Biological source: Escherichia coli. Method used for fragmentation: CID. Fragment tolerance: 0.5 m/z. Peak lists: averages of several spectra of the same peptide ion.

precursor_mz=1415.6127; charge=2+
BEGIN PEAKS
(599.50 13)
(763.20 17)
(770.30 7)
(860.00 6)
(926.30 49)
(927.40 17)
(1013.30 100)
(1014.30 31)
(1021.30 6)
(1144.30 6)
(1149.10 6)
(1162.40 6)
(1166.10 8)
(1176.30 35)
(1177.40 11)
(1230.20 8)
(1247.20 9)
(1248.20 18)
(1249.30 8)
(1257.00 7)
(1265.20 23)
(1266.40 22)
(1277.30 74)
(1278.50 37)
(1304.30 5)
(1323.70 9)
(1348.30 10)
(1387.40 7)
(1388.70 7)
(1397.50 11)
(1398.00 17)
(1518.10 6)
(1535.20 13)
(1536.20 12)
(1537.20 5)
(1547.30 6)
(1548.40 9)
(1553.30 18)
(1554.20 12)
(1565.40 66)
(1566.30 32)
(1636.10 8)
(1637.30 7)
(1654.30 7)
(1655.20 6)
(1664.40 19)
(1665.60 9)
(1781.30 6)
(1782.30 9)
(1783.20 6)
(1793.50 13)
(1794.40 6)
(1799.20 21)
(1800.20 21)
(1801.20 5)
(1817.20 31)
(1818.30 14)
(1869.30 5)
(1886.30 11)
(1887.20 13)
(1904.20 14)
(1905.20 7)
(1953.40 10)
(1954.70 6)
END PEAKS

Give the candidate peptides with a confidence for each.
SPDQYGDNC(cam)EVC(cam)GATYSPTELIEPK
Confidence: high

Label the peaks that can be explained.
{"y8": 926.30, "y9": 1013.30, "y10": 1176.30, "y11": 1277.30, "y12": 1348.30, "y14": 1565.40, "y15": 1664.40, "y16": 1793.50, "y17": 1953.40, "y23^2": 1323.70, "b7": 763.20, "b10": 1166.10, "b11": 1265.20, "b14": 1553.30, "b15": 1654.30, "b16": 1817.20, "y13-H2O": 1387.40, "y14-H2O": 1547.30, "y14-NH3": 1548.40, "y22-H2O^2": 1257.00, "b8-NH3": 860.00, "b10-NH3": 1149.10, "b11-H2O": 1247.20, "b11-NH3": 1248.20, "b14-H2O": 1535.20, "b16-H2O": 1799.20, "b17-H2O": 1886.30, "y8 13C": 927.40, "y9 13C": 1014.30, "y10 13C": 1177.40, "b11-NH3 13C": 1249.30, "y11 13C": 1278.50, "b14-H2O 13C": 1536.20, "b14 13C": 1554.20, "y14 13C": 1566.30, "b15 13C": 1655.20, "y15 13C": 1665.60, "y16 13C": 1794.40, "b16-H2O 13C": 1800.20, "b16 13C": 1818.30, "b17-H2O 13C": 1887.20}

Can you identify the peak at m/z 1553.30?
The peak at m/z 1553.30 comes from b14, that is, the first 14 residues (SPDQYGDNCEVCGA), charge 1+.